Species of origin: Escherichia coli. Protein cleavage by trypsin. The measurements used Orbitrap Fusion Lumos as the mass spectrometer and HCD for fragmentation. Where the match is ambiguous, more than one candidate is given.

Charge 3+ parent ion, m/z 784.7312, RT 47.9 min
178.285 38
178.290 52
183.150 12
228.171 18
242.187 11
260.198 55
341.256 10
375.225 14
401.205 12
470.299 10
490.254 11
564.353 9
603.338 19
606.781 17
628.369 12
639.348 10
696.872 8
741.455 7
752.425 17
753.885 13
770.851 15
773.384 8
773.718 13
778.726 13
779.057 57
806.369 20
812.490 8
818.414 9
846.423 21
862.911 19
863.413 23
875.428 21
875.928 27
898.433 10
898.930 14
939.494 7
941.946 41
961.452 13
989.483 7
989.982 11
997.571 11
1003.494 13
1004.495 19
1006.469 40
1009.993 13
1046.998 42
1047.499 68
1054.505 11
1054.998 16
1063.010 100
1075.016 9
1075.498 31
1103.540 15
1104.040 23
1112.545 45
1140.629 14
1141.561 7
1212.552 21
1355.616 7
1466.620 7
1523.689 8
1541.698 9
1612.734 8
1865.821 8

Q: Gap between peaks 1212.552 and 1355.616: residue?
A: The two peaks differ by 143.064; this matches glutamate (E) with methylation, residue mass 143.058.

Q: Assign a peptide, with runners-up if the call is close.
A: KVLESAIANAE[+14.0157]HNDGADIDDLK 0.90

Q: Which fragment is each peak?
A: 228.171 b2; 242.187 y2-H2O; 260.198 y2; 341.256 b3; 375.225 y3; 401.205 internal-LESA; 470.299 b4; 490.254 y4; 603.338 y5; 606.781 y11²⁺; 628.369 b6; 639.348 b12²⁺; 741.455 b7; 753.885 b14²⁺; 770.851 y14²⁺; 773.384 b15-H2O²⁺; 778.726 parent-H2O³⁺; 779.057 parent-NH3³⁺; 806.369 y15²⁺; 812.490 b8; 846.423 y8; 862.911 y16²⁺; 863.413 y16²⁺+i; 875.428 b17²⁺; 875.928 b17²⁺+i; 898.433 y17²⁺; 898.930 y17²⁺+i; 941.946 y18²⁺; 961.452 y9; 989.483 b19²⁺; 989.982 b19²⁺+i; 997.571 b10; 1006.469 y19²⁺; 1046.998 b20²⁺; 1047.499 b20²⁺+i; 1054.505 y20-NH3²⁺; 1054.998 y20-NH3²⁺+i; 1063.010 y20²⁺; 1075.498 y10; 1103.540 b21²⁺; 1104.040 y21-NH3²⁺; 1112.545 y21²⁺; 1140.629 b11; 1212.552 y11; 1355.616 y12

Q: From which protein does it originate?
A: Large ribosomal subunit protein uL22 (rplV, P61177), residues 49 to 70.

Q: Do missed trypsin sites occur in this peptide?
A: 1 found, after K1.

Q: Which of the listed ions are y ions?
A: y2, y3, y4, y5, y8, y9, y10, y11, y12, y14, y15, y16, y17, y18, y19, y20 and y21.